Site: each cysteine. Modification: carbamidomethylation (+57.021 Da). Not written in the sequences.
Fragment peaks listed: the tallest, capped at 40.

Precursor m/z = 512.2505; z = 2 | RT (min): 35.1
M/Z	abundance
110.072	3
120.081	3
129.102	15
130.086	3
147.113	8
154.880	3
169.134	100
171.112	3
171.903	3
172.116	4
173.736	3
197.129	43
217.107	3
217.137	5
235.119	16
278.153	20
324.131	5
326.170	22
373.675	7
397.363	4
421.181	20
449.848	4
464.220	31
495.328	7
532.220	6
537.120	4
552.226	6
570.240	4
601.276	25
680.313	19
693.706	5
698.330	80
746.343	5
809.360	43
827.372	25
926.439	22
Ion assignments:
y1 +K	147.113
y2 +M	278.153
y4 +GE	464.220
y5 +H	601.276
y6 +P	698.330
y7 +E	827.372
y8 +V	926.439
b2 +PV	197.129
b3 +E	326.170
b7	746.343
b7^2	373.675
y1-H2O	129.102
y1-NH3	130.086
y6-H2O	680.313
y7-H2O	809.360
a2	169.134
PH internal	235.119
HGE internal	324.131
EPHG internal	421.181
PHGEM internal	552.226
imm H	110.072
Matches:
1. PVEPHGEMK, near certain
Modified residues: none | Chemical formula: C44H70N12O14S | Precursor error: +0.9 ppm | Matched intensity: 89% | Bond coverage: 7 of 8 | Observed mass: 1022.486 Da | Residues the ladder does not order: G6-E7

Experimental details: The biological source of the sample is Homo sapiens. Which fragmentation method? HCD.